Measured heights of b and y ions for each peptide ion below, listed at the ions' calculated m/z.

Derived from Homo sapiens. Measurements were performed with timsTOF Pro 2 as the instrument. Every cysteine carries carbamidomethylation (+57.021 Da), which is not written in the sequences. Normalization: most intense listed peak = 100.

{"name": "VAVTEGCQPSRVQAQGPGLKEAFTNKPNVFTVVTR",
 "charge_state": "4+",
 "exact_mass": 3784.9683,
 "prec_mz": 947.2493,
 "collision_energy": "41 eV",
 "peaks": [[371.229, 27, "b4"], [500.271, 54, "b5"], [516.795, 100, "y9++"], [593.288, 70, "b11++"], [642.822, 29, "b12++"], [717.324, 14, "b7"], [722.420, 14, "y6"], [742.370, 16, "b14++"], [883.436, 26, "b17++"], [926.010, 38, "y16++"], [968.489, 86, "b19++"], [982.552, 54, "y17++"], [1032.584, 39, "y9"], [1059.589, 50, "y19++"], [1088.100, 56, "y20++"], [1097.058, 15, "b21++"], [1152.129, 38, "y21++"], [1160.679, 34, "y10"], [1187.647, 52, "y22++"], [1206.110, 81, "b23++"], [1301.211, 12, "y24++"], [1313.656, 18, "b25++"], [1375.769, 12, "y12"], [1377.703, 60, "b26++"], [1483.732, 30, "b14"], [1611.791, 12, "b15"]]}

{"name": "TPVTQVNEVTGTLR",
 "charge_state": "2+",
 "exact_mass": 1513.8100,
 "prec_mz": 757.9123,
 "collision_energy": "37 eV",
 "peaks": [[298.176, 100, "b3"], [389.251, 40, "y3"], [399.224, 14, "b4"], [446.272, 33, "y4"], [527.282, 25, "b5"], [547.320, 83, "y5"], [626.351, 46, "b6"], [646.388, 25, "y6"], [740.394, 17, "b7"], [775.431, 47, "y7"], [869.436, 12, "b8"], [889.474, 36, "y8"], [968.505, 17, "b9"], [988.542, 35, "y9"], [1116.601, 18, "y10"], [1217.648, 31, "y11"], [1227.622, 17, "b12"], [1316.717, 13, "y12"]]}

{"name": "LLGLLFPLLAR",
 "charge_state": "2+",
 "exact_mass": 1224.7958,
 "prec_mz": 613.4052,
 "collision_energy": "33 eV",
 "peaks": [[227.175, 54, "b2"], [246.156, 14, "y2"], [284.197, 100, "b3"], [359.240, 32, "y3"], [397.281, 37, "b4"], [472.324, 15, "y4"], [510.365, 26, "b5"], [569.377, 62, "y5"], [716.445, 41, "y6"], [829.529, 62, "y7"], [942.614, 6, "y8"], [999.635, 49, "y9"], [1112.719, 18, "y10"]]}